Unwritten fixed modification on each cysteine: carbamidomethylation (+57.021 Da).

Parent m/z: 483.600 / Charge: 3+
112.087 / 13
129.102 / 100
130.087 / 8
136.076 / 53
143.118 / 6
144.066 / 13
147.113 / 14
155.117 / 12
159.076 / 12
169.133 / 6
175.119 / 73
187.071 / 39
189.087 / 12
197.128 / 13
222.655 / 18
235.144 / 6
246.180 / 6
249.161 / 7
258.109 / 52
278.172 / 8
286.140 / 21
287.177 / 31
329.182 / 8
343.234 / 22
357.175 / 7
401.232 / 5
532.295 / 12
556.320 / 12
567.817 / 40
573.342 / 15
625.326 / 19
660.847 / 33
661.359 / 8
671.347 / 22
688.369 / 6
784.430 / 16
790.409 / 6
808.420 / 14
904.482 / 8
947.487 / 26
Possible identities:
  KADAVYLDEIRR, 99%
Monoisotopic mass: 1447.7783 Da
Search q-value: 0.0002
Source protein: GMP synthase [glutamine-hydrolyzing] (guaA, A0A1I7NJM1)
Protein positions: 416-427
Stretches of unproven order: V5-Y6, I10-R11
Peak annotations: imm R-NH3 (112.087), imm Y (136.076), internal-AD-CO (159.076), y1 (175.119), internal-AD (187.071), y3^2 (222.655), internal-ADA (258.109), y4-H2O^2 (278.172), internal-DAV (286.140), y4^2 (287.177), internal-ADAV (357.175), y6^2 (401.232), y8^2 (532.295), y4-NH3 (556.320), y9^2 (567.817), y4 (573.342), y10^2 (625.326), y11^2 (660.847), y5-NH3 (671.347), y5 (688.369), y6-NH3 (784.430), y7-NH3 (947.487)

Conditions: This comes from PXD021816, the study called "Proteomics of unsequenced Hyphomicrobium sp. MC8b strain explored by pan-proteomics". Organism(s): Hyphomicrobium sp. MC8b. Experimental condition: strain: MC8b; material: cells; medium: mineral minimal medium; time: exponential phase; genome: PRJEB40967. Proteins were cut into peptides with trypsin. The peptides were measured on Q Exactive HF.